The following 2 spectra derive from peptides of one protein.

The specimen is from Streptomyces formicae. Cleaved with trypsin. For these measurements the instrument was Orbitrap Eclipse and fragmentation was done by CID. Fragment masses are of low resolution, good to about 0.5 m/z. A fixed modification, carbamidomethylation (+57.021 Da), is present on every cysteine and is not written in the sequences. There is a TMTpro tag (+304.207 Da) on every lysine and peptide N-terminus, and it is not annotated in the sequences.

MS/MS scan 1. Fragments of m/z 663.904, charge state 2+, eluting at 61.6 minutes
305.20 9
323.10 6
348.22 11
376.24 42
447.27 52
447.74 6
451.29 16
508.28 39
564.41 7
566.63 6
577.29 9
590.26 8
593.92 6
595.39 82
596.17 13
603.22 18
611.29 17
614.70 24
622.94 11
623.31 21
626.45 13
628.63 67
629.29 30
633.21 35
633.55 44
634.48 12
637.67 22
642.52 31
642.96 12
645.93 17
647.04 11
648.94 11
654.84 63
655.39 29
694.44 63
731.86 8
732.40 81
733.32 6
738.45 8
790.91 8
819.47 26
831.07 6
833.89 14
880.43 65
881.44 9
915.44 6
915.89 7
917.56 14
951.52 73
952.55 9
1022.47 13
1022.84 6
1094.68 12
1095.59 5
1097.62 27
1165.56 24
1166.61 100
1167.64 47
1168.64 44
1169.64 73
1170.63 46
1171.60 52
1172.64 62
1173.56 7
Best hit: AAWVSGK
Match confidence: very high, 99%
Ions assigned: 595.39 y3, 732.40 b4, 951.52 y6, 880.43 y5, 694.44 y4, 654.84 precursor-H2O++, 447.27 b2, 376.24 b1, 508.28 y2, 633.21 b3, 819.47 b5, 451.29 y1, 348.22 a1, 881.44 y5 isotope, 577.29 y3-H2O, 952.55 y6 isotope, 733.32 b4 isotope

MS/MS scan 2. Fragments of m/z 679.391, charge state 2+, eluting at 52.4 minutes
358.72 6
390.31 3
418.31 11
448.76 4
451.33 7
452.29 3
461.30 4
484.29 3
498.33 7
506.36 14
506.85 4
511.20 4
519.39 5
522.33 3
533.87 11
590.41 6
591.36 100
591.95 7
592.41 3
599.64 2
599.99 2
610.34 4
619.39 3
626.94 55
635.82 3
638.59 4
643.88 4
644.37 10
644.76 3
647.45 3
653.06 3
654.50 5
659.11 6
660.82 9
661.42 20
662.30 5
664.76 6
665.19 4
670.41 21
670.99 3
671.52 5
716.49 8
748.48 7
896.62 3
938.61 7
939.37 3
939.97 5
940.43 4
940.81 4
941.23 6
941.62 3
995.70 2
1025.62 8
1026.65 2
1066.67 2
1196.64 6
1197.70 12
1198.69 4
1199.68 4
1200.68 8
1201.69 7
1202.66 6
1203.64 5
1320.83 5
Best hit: RPLPQVADAS
Match confidence: very high, 99%
Ions assigned: 591.36 b8++, 626.94 b9++, 670.41 precursor-H2O++, 533.87 b7++, 590.41 y6, 654.50 b3-NH3, 461.30 b1, 896.62 b5, 995.70 b6, 1066.67 b7

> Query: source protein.
Phenazine biosynthesis protein PhzF like (KY5_0212, A0A291Q0I2).

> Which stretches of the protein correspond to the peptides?
AAWVSGK (114-120), RPLPQVADAS (222-231).

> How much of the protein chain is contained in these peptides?
That is 17 of 231 residues, so 7%.